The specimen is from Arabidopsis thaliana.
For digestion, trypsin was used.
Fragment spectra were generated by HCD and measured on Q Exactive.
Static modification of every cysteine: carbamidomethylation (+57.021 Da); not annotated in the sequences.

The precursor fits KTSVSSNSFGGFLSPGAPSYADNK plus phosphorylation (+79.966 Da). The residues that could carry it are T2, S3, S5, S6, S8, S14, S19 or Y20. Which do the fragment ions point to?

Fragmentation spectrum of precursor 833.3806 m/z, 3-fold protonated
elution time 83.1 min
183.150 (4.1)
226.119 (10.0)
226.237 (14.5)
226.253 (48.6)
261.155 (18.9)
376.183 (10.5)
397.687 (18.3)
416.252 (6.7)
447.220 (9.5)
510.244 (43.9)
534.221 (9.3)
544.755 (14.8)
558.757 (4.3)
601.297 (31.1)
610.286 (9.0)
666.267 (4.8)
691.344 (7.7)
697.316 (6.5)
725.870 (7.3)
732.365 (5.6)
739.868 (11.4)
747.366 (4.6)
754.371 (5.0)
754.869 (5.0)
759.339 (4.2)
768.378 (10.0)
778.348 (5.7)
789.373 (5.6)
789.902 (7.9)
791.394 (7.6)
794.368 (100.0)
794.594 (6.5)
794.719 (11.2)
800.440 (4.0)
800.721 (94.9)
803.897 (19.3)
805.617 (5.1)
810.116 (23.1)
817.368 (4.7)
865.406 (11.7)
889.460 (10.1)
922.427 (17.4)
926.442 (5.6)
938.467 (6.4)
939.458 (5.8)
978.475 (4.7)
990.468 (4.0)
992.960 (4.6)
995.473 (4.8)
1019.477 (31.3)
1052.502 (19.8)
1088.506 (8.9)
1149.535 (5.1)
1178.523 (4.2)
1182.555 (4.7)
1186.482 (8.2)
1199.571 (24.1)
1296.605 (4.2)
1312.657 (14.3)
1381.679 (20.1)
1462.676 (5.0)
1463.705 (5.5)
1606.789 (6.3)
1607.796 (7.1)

Result: site S14, KTSVSSNSFGGFLS(+79.97)PGAPSYADNK. It is S14, and not S19, that fits y10^2 at 510.244, y7 at 794.368 and y10 at 1019.477. Localization to S14 is in line with b11 at 1052.502, b12 at 1199.571 and b13 at 1312.657; localization to S8 is not. What is seen for y10^2 at 510.244, y7 at 794.368 and y10 at 1019.477 fits S14 and does not fit Y20.

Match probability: 99%
Marked peaks: [(794.368, "y7"), (800.721, "p-H3PO4^3"), (510.244, "y10^2"), (1019.477, "y10"), (601.297, "y12-H3PO4^2"), (1199.571, "b12"), (1381.679, "b14-H3PO4"), (1052.502, "b11"), (803.897, "b17-H3PO4^2"), (261.155, "y2"), (397.687, "y7^2"), (922.427, "y9"), (544.755, "y11-H3PO4^2"), (1312.657, "b13"), (865.406, "y8"), (739.868, "b15-H3PO4^2"), (376.183, "y3"), (226.119, "internal PGA"), (768.378, "b16-H3PO4^2"), (447.220, "y4"), (534.221, "internal PSYAD"), (610.286, "y5"), (1088.506, "y11-H3PO4"), (1186.482, "y11"), (691.344, "b14-H3PO4^2"), (791.394, "b8"), (1607.796, "b17-H3PO4 M+1"), (416.252, "b4"), (697.316, "y6"), (938.467, "b9"), (1606.789, "b17-H3PO4"), (995.473, "b10"), (1182.555, "b12-NH3"), (817.368, "b16^2"), (992.960, "y20-H3PO4^2")]
Another precursor seems to contribute: EQIFEMPTGGAAIM(+15.99)R (2+, m/z 833.90): b6 778.348, y9 889.460, y11 1149.535, y12 1296.605